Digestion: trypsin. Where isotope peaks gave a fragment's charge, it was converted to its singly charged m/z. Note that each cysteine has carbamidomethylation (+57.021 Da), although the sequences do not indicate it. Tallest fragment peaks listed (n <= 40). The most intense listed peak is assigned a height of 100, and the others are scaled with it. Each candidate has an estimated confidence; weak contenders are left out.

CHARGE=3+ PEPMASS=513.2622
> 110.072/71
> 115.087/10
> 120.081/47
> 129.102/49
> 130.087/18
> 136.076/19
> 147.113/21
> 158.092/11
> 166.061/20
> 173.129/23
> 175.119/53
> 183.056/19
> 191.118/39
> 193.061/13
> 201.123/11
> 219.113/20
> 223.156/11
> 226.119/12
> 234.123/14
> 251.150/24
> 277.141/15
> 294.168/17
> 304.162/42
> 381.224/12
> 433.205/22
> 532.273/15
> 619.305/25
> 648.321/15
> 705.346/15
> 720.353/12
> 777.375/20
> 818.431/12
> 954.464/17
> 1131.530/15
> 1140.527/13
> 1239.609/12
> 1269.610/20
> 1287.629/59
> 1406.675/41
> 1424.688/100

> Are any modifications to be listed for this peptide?
No, there is none to report.

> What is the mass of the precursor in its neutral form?
1536.765 Da; that is (m/z − 1.00728) times 3.

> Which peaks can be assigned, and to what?
110.07: imm. H | 158.09: y1-NH3 | 175.12: y1 | 223.16: a2 | 226.12: int PQ | 251.15: b2 | 294.17: int HR | 304.16: y2 | 433.21: y3 | 532.27: y4 | 619.31: y5 | 720.35: y6 | 777.38: y7 | 818.43: b7 | 1131.53: y10 | 1269.61: y11-H2O | 1287.63: y11 | 1406.68: y12-H2O | 1424.69: y12

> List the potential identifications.
1) LHRPQEGTSVEER [0.99]

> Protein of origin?
GTPase-activating protein (LOC118262393, A0A9R0EFG4, Spodoptera frugiperda), residues 903 to 915 (not unique: other genes encoding it, 1).

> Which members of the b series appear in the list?
b2 and b7.